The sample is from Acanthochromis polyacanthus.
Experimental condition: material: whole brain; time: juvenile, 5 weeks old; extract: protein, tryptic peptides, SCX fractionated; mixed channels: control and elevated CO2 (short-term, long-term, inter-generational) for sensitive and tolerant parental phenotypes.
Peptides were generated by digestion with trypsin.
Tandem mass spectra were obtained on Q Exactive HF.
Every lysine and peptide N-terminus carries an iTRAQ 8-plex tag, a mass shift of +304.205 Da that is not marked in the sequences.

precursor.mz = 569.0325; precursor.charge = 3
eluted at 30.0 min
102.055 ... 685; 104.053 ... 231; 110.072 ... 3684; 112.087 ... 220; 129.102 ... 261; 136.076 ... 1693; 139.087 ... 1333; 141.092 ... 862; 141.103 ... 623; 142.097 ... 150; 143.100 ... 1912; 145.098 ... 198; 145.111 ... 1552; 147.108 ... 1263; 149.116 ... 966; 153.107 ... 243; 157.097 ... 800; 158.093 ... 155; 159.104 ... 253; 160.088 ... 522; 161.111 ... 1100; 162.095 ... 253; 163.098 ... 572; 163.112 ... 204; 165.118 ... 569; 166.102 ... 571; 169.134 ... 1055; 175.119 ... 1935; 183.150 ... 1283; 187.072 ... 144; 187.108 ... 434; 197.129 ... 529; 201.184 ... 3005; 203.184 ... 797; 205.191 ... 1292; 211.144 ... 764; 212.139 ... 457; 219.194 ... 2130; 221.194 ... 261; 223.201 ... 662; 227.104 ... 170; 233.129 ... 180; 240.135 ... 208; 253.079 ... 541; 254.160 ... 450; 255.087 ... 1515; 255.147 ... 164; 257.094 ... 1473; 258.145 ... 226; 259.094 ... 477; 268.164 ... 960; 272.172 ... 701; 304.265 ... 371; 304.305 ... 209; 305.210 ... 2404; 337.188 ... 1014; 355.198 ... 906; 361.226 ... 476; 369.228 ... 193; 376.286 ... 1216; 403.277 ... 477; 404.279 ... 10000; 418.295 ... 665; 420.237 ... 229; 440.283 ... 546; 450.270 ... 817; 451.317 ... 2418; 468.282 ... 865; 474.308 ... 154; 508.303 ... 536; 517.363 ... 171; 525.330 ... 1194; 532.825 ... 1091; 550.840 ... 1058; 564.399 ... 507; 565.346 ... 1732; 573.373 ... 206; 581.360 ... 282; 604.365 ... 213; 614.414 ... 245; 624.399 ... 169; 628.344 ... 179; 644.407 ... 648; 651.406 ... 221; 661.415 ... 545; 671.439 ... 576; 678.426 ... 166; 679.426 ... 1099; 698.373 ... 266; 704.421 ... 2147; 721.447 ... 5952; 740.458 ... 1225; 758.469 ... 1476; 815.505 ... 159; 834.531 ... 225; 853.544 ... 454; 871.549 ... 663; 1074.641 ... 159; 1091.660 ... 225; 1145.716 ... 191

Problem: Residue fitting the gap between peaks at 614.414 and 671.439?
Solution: A gap of 57.025 fits glycine (G), residue mass 57.021.

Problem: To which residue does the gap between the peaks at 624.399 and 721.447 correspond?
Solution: Gap: 97.048 | Match: proline (P) | Residue mass: 97.053

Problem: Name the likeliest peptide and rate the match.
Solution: {"VPLGSLIPVPRPR": 0.99}

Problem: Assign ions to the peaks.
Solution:
mz,ion
404.28,b1
721.45,y6
305.21,cleaved tag
704.42,y6-17
175.12,y1
758.47,b5
740.46,b5-18
376.29,a1
525.33,y4
268.16,internal PLG
355.20,internal PLGS
468.28,internal PLGSL
272.17,y2
871.55,b6
671.44,b4
508.30,y4-17
361.23,y6^2
853.54,b6-18
254.16,y2-18
614.41,b3
258.15,internal LGS
1091.66,y10
834.53,y7
651.41,y12^2
112.09,immonium R-17
240.14,internal LGS-18
624.40,y5
255.15,y2-17
1074.64,y10-17
158.09,y1-17
474.31,y8^2

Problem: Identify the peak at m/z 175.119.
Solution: The ion at m/z 175.119 is y1, corresponding to the last residue (R), charge 1+.

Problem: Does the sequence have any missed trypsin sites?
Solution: No.

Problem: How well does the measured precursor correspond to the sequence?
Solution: theoretical_mz=569.0312; error=+2.3 ppm.